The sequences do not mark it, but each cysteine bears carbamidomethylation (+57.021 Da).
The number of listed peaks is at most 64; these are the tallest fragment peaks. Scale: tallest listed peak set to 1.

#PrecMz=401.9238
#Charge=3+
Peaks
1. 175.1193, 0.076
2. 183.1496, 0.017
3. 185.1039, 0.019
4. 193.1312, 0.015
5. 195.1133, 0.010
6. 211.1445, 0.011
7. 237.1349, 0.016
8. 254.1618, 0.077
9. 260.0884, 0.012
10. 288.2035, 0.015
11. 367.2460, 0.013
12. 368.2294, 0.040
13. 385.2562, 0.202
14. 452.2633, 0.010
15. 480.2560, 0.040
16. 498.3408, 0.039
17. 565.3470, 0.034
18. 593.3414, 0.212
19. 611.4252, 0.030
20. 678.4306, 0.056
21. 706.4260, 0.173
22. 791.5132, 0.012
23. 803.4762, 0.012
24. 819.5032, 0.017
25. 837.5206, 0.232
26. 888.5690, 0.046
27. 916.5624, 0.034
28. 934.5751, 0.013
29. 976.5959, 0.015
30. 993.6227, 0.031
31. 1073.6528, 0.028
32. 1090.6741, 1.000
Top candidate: IPRPEILPIR, 99%
Chemical formula: C56H98N16O13; Mass error: -0.3 ppm; Intensity explained: 96%; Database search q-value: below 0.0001; Protein match: Piwi-like protein Siwi (LOC113497222, A0A7E5VWI4); Protein positions: 567-576; Protein's organism: Trichoplusia ni; Order not shown by the fragments: P4-E5
Marked peaks:
* 175.1193 = y(1)
* 288.2035 = y(2)
* 385.2562 = y(3)
* 193.1312 = y(3)²⁺
* 498.3408 = y(4)
* 611.4252 = y(5)
* 837.5206 = y(7)
* 993.6227 = y(8)
* 1090.6741 = y(9)
* 211.1445 = b(2)
* 367.2460 = b(3)
* 593.3414 = b(5)
* 706.4260 = b(6)
* 819.5032 = b(7)
* 916.5624 = b(8)
* 368.2294 = y(3)-NH3
* 976.5959 = y(8)-NH3
* 1073.6528 = y(9)-NH3
* 183.1496 = a(2)
* 565.3470 = a(5)
* 678.4306 = a(6)
* 791.5132 = a(7)
* 888.5690 = a(8)
* 254.1618 = PR internal
* 480.2560 = PRPE internal

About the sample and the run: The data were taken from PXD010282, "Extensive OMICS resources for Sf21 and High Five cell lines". Species listed for the study: Spodoptera frugiperda and Trichoplusia ni. The sample: strain: High Five; material: cells; extract: tryptic peptides, high pH reversed-phase prefractionated; method: MaxQuant Andromeda peak list, HCD FTMS. The sample was digested using trypsin. Fragment peaks have been charge-reduced to 1+ wherever their charge could be determined.